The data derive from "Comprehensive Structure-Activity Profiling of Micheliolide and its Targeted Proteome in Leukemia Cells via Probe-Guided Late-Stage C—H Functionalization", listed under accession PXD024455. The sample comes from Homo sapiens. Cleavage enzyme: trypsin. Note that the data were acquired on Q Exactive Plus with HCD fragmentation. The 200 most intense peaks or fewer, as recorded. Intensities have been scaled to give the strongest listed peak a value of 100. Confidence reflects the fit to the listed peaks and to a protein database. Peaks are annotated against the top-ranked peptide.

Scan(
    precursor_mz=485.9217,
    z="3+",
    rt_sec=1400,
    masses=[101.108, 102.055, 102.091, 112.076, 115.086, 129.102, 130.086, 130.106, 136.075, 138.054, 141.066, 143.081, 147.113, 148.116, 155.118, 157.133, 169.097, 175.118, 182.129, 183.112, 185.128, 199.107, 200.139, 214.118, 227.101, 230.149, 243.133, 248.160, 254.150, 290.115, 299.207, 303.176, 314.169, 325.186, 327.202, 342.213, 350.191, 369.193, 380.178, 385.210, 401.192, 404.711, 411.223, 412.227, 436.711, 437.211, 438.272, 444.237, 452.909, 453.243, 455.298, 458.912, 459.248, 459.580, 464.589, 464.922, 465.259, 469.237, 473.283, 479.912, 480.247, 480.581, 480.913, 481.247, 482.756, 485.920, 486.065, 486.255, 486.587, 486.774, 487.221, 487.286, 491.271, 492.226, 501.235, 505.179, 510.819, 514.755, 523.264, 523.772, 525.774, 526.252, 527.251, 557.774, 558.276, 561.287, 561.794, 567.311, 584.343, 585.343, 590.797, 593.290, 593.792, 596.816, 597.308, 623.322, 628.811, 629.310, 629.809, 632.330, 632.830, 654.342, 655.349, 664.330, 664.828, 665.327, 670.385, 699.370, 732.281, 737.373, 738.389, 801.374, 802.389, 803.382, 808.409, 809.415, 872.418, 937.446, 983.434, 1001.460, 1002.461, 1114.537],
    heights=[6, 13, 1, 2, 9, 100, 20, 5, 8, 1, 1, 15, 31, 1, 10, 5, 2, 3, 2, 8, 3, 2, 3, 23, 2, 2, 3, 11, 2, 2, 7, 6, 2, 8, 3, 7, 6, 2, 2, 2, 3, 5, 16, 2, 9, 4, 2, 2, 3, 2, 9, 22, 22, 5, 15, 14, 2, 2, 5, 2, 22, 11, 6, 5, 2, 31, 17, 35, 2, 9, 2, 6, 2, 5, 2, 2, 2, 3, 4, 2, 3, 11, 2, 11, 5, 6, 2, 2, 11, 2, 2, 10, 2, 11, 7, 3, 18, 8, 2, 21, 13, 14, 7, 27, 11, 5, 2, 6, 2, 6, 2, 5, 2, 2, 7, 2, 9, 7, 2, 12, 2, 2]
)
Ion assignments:
m/z 147.11: y1 +K
m/z 248.16: y2 +T
m/z 411.22: y3 +Y
m/z 526.25: y4 +D
m/z 654.34: y5 +K
m/z 801.37: y6 +M[Oxidation]
m/z 401.19: y6++
m/z 872.42: y7 +A
m/z 436.71: y7++
m/z 1001.46: y8 +E
m/z 501.24: y8++
m/z 1114.54: y9 +L
m/z 557.77: y9++
m/z 593.29: y10++ +A
m/z 628.81: y11++ +A
m/z 664.33: y12++ +A
m/z 200.14: b2 +KA
m/z 342.21: b4 +AA
m/z 455.30: b5 +L
m/z 584.34: b6 +E
m/z 523.26: b10++
m/z 129.10: y1-H2O
m/z 130.09: y1-NH3
m/z 230.15: y2-H2O
m/z 369.19: y6-CH4SO++
m/z 404.71: y7-CH4SO++
m/z 469.24: y8-CH4SO++
m/z 492.23: y8-H2O++
m/z 525.77: y9-CH4SO++
m/z 596.82: y11-CH4SO++
m/z 632.33: y12-CH4SO++
m/z 182.13: b2-H2O
m/z 183.11: b2-NH3
m/z 254.15: b3-NH3
m/z 325.19: b4-NH3
m/z 438.27: b5-NH3
m/z 567.31: b6-NH3
m/z 514.76: b10-NH3++
m/z 101.11: a1
m/z 464.59: precursor-CH4SO+++
m/z 479.91: precursor-H2O+++
m/z 480.25: precursor-NH3+++
m/z 485.92: precursor+++
m/z 115.09: internal AA-CO
m/z 143.08: internal AA
m/z 157.13: internal AL-CO
m/z 185.13: internal AL
m/z 214.12: internal AAA
m/z 243.13: internal LE
m/z 314.17: internal ALE
m/z 327.20: internal AAAL
m/z 385.21: internal AALE
m/z 102.06: immonium E
m/z 136.08: immonium Y
m/z 130.11: y1-H2O isotope
m/z 148.12: y1 isotope
m/z 412.23: y3 isotope
m/z 437.21: y7++ isotope
m/z 464.92: precursor-CH4SO+++ isotope
m/z 465.26: precursor-CH4SO+++ 2nd isotope
m/z 480.58: precursor-NH3+++ isotope
m/z 480.91: precursor-NH3+++ 2nd isotope
m/z 481.25: precursor-NH3+++ 3rd isotope
m/z 486.26: precursor+++ isotope
m/z 486.59: precursor+++ 2nd isotope
m/z 527.25: y4 isotope
m/z 558.28: y9++ isotope
m/z 585.34: b6 isotope
m/z 593.79: y10++ isotope
m/z 629.31: y11++ isotope
m/z 629.81: y11++ 2nd isotope
m/z 632.83: y12-CH4SO++ isotope
m/z 655.35: y5 isotope
m/z 664.83: y12++ isotope
m/z 665.33: y12++ 2nd isotope
m/z 1002.46: y8 isotope
Rank 1: KAAALEAM[Oxidation]KDYTK (very strong, 99%)
PTMs: oxidation on M8; Theoretical neutral mass: 1454.7439 Da; Explained intensity: 78%; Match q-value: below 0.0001; Source protein: Stress-induced-phosphoprotein 1 (STIP1, P31948); Location: 434-446; Observed mass: 1454.743 Da